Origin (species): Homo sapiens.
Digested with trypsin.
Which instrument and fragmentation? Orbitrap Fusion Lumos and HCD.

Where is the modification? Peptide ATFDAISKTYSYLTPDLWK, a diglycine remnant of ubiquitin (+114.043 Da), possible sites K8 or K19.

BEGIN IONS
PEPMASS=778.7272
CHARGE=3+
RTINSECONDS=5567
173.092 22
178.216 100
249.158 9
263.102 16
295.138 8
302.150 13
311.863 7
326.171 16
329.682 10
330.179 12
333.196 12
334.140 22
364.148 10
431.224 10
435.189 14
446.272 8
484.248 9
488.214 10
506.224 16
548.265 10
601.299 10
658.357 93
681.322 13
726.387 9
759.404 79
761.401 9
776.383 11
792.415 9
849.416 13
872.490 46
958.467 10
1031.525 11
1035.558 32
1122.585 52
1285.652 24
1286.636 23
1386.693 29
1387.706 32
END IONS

The site of modification is K8; the peptide is ATFDAISK(gg)TYSYLTPDLWK. Judged by y5 at 658.357, y6 at 759.404 and y9 at 1122.585, the fit is to K8 and not to K19.

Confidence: 99%
Annotation: 173.092: b2, 263.102: internal FD, 302.150: b3-H2O, 326.171: internal PDL, 329.682: y5++, 330.179: internal SK(gg), 333.196: y2, 334.140: internal FDA, 364.148: internal TFD, 431.224: internal SK(gg)T, 435.189: b4, 446.272: y3, 488.214: b5-H2O, 506.224: b5, 601.299: b6-H2O, 658.357: y5, 759.404: y6, 872.490: y7, 1031.525: b9-H2O, 1035.558: y8, 1122.585: y9, 1285.652: y10, 1386.693: y11, 1387.706: y11 isotope